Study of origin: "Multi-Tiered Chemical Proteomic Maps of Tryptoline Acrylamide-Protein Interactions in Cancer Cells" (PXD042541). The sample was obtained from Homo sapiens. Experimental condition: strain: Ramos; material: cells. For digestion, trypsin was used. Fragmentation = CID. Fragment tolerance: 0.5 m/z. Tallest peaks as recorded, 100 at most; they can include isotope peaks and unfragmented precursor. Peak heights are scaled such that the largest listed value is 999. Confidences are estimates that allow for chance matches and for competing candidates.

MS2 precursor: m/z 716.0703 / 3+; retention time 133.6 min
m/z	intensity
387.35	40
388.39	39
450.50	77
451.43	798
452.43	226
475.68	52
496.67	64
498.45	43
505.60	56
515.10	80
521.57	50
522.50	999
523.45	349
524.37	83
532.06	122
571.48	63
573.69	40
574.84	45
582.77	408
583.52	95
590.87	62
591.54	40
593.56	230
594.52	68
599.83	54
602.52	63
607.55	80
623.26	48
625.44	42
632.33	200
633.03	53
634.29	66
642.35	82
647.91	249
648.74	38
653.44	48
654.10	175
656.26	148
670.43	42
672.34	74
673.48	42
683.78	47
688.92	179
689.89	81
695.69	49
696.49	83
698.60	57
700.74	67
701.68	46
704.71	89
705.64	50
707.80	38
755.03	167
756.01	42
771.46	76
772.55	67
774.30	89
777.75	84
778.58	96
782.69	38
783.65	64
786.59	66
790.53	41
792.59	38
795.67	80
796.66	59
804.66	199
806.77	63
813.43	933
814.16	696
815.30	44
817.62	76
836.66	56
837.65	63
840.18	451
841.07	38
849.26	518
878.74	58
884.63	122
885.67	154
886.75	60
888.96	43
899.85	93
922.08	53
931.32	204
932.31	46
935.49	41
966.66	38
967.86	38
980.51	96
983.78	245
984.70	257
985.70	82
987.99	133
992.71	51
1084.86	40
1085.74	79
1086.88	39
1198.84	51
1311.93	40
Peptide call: TSPPDSSVIVTLLDQAAK[TMTpro] (prob. 0.99)
Modifications: a TMTpro tag on K18 | Calculated monoisotopic mass: 2145.1854 Da | Cleavages seen: 11 of 17 | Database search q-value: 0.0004 | Protein match: NAD-dependent protein deacetylase sirtuin-1 (SIRT1, Q96EB6) | Position in protein: 544-561 | Species: Homo sapiens
Fragment assignments:
- y1, 451.43
- y1+i, 452.43
- b5, 498.45
- y2, 522.50
- y2+i, 523.45
- y7(2+), 532.06
- y8(2+), 582.77
- y3, 593.56
- y3+i, 594.52
- y9(2+), 632.33
- b13(2+), 656.26
- b7, 672.34
- b7+i, 673.48
- y10(2+), 688.92
- b8, 771.46
- b15(2+), 777.75
- y5, 836.66
- b9, 884.63
- y15(2+), 931.32
- b10, 983.78